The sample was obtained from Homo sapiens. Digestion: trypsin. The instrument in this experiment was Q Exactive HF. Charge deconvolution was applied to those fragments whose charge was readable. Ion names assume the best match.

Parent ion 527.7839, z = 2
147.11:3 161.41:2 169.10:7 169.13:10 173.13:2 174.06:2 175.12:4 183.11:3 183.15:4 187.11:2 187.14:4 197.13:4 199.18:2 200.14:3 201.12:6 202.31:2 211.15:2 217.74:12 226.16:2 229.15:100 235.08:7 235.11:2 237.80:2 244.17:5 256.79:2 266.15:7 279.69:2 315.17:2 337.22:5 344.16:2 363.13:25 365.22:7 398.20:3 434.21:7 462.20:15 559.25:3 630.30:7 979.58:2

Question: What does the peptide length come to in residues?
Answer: Residues: 10.

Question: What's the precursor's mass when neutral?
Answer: In daltons, 1053.553, from (m/z − 1.00728) × 2.

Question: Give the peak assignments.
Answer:
  169.10 internal-PA
  169.13 internal-VP-CO
  197.13 internal-VP
  211.15 y2-H2O
  229.15 y2
  235.08 b2
  266.15 internal-PAP
  315.17 internal-SQV
  363.13 b3
  365.22 internal-VPAP
  398.20 b4-CH4SO
  434.21 a4
  462.20 b4
  559.25 b5
  630.30 b6

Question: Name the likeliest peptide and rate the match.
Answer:
  M(+15.99)SQVPAPVPL [0.99]

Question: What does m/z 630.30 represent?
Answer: The signal at m/z 630.30 corresponds to b6, namely the first 6 residues (MSQVPA), charge 1+.